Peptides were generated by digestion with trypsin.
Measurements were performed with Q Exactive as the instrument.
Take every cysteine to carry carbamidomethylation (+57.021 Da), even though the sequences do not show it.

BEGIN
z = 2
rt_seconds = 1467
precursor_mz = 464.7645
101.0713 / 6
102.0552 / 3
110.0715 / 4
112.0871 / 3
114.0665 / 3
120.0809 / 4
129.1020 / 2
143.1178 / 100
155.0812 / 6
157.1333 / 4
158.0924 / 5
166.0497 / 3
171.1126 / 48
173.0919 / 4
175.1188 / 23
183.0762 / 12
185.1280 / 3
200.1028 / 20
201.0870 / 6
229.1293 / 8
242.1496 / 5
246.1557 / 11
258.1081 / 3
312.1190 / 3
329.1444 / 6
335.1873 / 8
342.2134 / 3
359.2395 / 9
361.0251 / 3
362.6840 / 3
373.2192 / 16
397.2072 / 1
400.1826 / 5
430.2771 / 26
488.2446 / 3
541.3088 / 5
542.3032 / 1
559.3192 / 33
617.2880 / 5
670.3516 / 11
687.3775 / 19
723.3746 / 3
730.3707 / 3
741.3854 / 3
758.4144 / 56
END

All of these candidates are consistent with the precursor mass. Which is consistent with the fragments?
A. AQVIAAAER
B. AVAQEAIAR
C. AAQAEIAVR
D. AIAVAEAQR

B

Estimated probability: 99%
Ion assignments: y1 = 175.12; y2 = 246.16; y3 = 359.24; y4 = 430.28; y5 = 559.32; y6 = 687.38; y7 = 758.41; b2 = 171.11; b3 = 242.15; y1-NH3 = 158.09; y2-NH3 = 229.13; y3-NH3 = 342.21; y5-H2O = 541.31; y6-NH3 = 670.35; y6-H2O++ = 335.19; y7-NH3 = 741.39; a2 = 143.12; internal AI-CO = 157.13; internal EA-CO = 173.09; internal EA-H2O = 183.08; internal AI = 185.13; internal AQ = 200.10; internal EA = 201.09; internal QE = 258.11; internal AQE = 329.14; internal AQEA = 400.18; imm Q = 101.07; imm E = 102.06; imm R-NH3 = 112.09